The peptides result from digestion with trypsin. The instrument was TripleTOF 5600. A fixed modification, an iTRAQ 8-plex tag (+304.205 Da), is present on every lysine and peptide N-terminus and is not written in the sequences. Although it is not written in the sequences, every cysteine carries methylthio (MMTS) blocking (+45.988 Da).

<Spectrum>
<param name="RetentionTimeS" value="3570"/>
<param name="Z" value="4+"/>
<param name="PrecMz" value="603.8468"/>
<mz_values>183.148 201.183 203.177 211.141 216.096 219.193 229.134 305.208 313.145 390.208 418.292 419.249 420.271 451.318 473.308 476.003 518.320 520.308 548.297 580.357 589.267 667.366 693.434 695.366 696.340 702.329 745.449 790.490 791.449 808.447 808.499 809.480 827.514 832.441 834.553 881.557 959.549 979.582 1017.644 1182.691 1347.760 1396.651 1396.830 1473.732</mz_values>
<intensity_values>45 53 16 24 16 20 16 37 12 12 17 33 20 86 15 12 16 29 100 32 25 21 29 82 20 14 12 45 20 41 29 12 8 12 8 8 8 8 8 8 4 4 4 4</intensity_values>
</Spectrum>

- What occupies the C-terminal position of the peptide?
  Lysine (K).

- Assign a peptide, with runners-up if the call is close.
  NEFIPTNFEILPLEK - 99%

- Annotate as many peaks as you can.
  548.30 b2 | 451.32 y1 | 695.37 b3 | 183.15 internal IP-CO | 790.49 y4 | 808.45 b4 | 419.25 b1 | 580.36 y2 | 520.31 a2 | 693.43 y3 | 211.14 internal IP | 667.37 a3 | 216.10 internal TN

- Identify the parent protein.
  Insulin-degrading enzyme (IDE, P14735), residues 528 to 542.

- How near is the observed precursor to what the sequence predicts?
  The calculated value is m/z 603.8463, and the resulting error is +0.8 ppm.

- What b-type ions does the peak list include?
  b1, b2, b3 and b4.

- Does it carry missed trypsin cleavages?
  There are none.